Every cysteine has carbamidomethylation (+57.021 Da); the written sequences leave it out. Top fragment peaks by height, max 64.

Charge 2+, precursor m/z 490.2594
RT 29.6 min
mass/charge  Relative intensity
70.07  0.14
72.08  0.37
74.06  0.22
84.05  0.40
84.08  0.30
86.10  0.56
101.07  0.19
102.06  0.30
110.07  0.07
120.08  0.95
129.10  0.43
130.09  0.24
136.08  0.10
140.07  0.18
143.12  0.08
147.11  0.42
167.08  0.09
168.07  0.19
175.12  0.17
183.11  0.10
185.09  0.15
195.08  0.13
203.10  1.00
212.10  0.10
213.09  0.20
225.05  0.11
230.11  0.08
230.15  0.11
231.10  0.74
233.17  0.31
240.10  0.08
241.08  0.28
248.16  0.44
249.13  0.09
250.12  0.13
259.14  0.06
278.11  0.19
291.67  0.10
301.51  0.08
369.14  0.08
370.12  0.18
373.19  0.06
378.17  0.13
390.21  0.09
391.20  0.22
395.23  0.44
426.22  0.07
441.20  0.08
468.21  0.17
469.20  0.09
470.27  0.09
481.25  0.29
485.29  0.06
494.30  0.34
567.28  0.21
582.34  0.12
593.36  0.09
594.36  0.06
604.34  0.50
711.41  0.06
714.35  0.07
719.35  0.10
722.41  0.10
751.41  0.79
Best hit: QEEVVFTK (confidence 0.99)
Mods: none
Chemical formula: C44H70N10O15
Backbone bonds with an ion: 6 of 7
Neutral mass: 978.504 Da
Fragment matches:
147.11,y1
248.16,y2
395.23,y3
494.30,y4
593.36,y5
722.41,y6
129.10,y1-H2O
130.09,y1-NH3
230.15,y2-H2O
240.10,b2-H2O
241.08,b2-NH3
369.14,b3-H2O
370.12,b3-NH3
468.21,b4-H2O
469.20,b4-NH3
567.28,b5-H2O
714.35,b6-H2O
101.07,a1
230.11,a2
481.25,prec-H2O^2
72.08,imm V
74.06,imm T
84.05,imm E-H2O
84.08,imm K-NH3
102.06,imm E
120.08,imm F

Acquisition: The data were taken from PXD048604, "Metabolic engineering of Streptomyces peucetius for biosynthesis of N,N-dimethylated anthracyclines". Species sampled: Streptomyces peucetius subsp. caesius. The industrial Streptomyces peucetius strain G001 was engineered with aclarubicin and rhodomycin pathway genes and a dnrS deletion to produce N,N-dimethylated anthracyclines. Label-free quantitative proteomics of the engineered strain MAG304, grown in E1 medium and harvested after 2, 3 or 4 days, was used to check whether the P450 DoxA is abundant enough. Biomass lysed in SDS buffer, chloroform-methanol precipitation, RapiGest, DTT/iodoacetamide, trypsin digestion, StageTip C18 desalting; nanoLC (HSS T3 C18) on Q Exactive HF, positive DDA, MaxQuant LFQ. The protease here was trypsin. Acquisition details: instrument Q Exactive HF, fragmentation HCD.